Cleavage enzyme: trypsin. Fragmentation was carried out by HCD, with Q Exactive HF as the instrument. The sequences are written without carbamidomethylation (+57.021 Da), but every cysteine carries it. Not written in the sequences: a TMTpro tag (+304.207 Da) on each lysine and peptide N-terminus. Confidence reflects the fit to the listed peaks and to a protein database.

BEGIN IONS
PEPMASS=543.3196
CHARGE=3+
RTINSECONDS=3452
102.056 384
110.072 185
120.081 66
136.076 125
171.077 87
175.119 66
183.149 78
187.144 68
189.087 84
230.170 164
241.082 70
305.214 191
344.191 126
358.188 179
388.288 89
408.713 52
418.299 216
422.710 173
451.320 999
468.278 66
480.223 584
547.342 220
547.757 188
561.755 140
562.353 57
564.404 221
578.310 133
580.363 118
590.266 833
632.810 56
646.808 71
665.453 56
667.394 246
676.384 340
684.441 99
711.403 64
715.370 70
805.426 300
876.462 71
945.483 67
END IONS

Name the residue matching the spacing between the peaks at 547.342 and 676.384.
The observed gap, 129.042, agrees with the residue mass of glutamate (E), 129.043.

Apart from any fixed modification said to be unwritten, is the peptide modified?
Modifications to report: none.

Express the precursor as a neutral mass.
A neutral mass of 1626.937 Da follows from (m/z − 1.00728) × 3.

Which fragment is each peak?
y1	451.320
y2	564.404
y3	665.453
b1	418.299
b2	547.342
b3	676.384
b4	805.426
b5	876.462
b6-18	945.483
imm(E)	102.056
tag ion	305.214

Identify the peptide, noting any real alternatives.
IEEEASTLK
Conf.: near certain
Runners-up: -

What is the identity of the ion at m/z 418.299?
Peak at m/z 418.299, assigned b1: the first residue (I), charge 1+.

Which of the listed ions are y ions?
y1, y2 and y3.

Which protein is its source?
Protein disulfide-isomerase like 2-1 (PDIL2-1, O22263), residues 291 to 299 (shared; other genes: 2).

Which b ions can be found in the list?
b1, b2, b3, b4 and b5.